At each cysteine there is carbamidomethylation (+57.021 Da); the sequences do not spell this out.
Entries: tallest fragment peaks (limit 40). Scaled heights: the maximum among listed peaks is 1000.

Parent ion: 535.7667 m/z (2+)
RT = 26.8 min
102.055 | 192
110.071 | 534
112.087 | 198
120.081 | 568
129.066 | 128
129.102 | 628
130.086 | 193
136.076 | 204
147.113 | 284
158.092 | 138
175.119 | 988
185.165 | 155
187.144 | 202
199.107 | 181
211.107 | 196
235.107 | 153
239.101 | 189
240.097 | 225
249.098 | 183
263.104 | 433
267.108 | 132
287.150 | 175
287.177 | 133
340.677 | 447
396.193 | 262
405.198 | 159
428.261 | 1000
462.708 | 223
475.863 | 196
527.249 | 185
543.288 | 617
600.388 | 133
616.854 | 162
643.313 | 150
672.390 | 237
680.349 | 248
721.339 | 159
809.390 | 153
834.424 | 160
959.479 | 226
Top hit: KEEHREDK
Confidence: moderate
Measured neutral mass: 1069.519 Da
Interpreted peaks: 102.055 E immonium, 110.071 H immonium, 112.087 R-17 immonium, 129.102 y1-18, 130.086 y1-17, 147.113 y1, 340.677 b5^2+, 396.193 b6-18^2+, 405.198 b6^2+, 462.708 b7^2+, 527.249 prec-17^2+, 680.349 b5, 809.390 b6

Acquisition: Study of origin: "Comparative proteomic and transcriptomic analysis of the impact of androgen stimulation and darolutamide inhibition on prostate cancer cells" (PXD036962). The sample comes from Homo sapiens. Sample details: strain: VCaP; material: prostate cancer cell line. Protease for the digest: trypsin. Fragmentation: HCD; instrument: Q Exactive Plus.